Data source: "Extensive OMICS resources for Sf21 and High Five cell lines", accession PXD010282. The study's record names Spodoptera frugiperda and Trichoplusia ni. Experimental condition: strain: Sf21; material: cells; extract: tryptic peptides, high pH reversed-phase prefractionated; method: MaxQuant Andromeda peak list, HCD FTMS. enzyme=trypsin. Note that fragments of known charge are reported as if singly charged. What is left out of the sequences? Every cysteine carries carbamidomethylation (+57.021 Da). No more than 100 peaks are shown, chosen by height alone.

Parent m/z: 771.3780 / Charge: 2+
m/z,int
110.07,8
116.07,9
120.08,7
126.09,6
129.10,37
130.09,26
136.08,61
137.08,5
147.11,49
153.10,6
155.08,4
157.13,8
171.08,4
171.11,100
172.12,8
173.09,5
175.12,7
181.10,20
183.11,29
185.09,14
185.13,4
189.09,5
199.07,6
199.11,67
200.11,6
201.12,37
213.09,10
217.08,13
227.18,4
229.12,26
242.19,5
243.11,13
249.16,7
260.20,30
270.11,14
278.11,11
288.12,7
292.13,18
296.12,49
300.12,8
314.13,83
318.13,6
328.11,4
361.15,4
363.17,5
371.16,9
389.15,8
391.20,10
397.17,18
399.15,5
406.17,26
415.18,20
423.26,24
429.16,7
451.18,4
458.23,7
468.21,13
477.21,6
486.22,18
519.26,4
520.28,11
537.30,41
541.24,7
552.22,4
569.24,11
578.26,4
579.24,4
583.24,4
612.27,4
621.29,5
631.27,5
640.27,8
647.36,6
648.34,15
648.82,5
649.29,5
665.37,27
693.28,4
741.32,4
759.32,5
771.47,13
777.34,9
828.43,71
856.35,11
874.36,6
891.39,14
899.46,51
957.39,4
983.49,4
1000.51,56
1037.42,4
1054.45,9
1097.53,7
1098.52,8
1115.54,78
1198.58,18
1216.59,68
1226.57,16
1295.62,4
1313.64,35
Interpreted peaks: 147.11 -> y1 | 260.20 -> y2 | 423.26 -> y3 | 537.30 -> y4 | 665.37 -> y5 | 828.43 -> y6 | 899.46 -> y7 | 1000.51 -> y8 | 1115.54 -> y9 | 1216.59 -> y10 | 1313.64 -> y11 | 229.12 -> b2 | 129.10 -> y1-H2O | 130.09 -> y1-NH3 | 242.19 -> y2-H2O | 520.28 -> y4-NH3 | 648.34 -> y5-NH3 | 983.49 -> y8-NH3 | 1097.53 -> y9-H2O | 1098.52 -> y9-NH3 | 1198.58 -> y10-H2O | 1295.62 -> y11-H2O | 201.12 -> a2 | 155.08 -> internal-TA-H2O | 171.11 -> internal-PT-CO | 173.09 -> internal-TA | 181.10 -> internal-PT-H2O | 185.09 -> internal-DP-CO | 189.09 -> internal-TD-CO | 199.07 -> internal-TD-H2O | 199.11 -> internal-PT | 213.09 -> internal-DP | 217.08 -> internal-TD | 243.11 -> internal-QN | 270.11 -> internal-DTA-H2O | 278.11 -> internal-NY | 288.12 -> internal-DTA | 292.13 -> internal-YQ | 296.12 -> internal-DPT-H2O | 300.12 -> internal-TDT-H2O | 314.13 -> internal-DPT | 318.13 -> internal-TDT | 363.17 -> internal-AYQ | 391.20 -> internal-NYL | 406.17 -> internal-YQN | 415.18 -> internal-PTDT | 429.16 -> internal-DPTD | 451.18 -> internal-DTAY | 477.21 -> internal-AYQN | 486.22 -> internal-PTDTA | 519.26 -> internal-QNYL | 569.24 -> internal-YQNY | 649.29 -> internal-PTDTAY | 136.08 -> imm(Y) | 137.08 -> imm(Y) 13C | 172.12 -> internal-PT-CO 13C | 200.11 -> internal-PT 13C
Sequences that fit:
- LDPTDTAYQNYLK - confident
Modifications: none
Molecular formula: C69H104N16O24
Bonds covered: 11 of 12
Taxon: Spodoptera frugiperda
Precursor neutral mass: 1540.741 Da